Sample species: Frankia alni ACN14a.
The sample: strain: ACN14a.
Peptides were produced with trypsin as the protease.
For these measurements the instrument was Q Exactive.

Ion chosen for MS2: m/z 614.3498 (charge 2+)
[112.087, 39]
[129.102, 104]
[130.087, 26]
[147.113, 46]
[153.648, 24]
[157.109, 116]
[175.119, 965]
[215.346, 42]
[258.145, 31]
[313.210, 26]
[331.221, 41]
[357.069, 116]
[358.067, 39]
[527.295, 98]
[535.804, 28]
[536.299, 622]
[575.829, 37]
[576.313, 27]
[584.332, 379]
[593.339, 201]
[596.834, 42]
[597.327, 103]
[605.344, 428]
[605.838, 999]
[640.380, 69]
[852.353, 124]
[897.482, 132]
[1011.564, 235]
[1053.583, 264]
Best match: RALAVEQERR
P(correct): 90%
Elemental formula: C50H90N20O16
Calculated mass: 1226.6844 Da
Precursor error: +0.6 ppm
Backbone bonds with an ion: 4 of 9
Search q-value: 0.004
Protein: Band 7 domain-containing protein (FRAAL0512, Q0RTB4)
Location: 201-210
Organism: Frankia alni
Precursor neutral mass: 1226.685 Da
Assigned peaks: precursor-NH3++ at 605.838; y(1)+ at 175.119; y(9)++ at 536.299; precursor-H2O++ at 605.344; b(9)+ at 1053.583; b(8)+ at 897.482; y(1)-H2O+ at 157.109; b(9)++ at 527.295; b(6)+ at 640.380; y(2)+ at 331.221; immonium R-NH3 at 112.087; y(2)-H2O+ at 313.210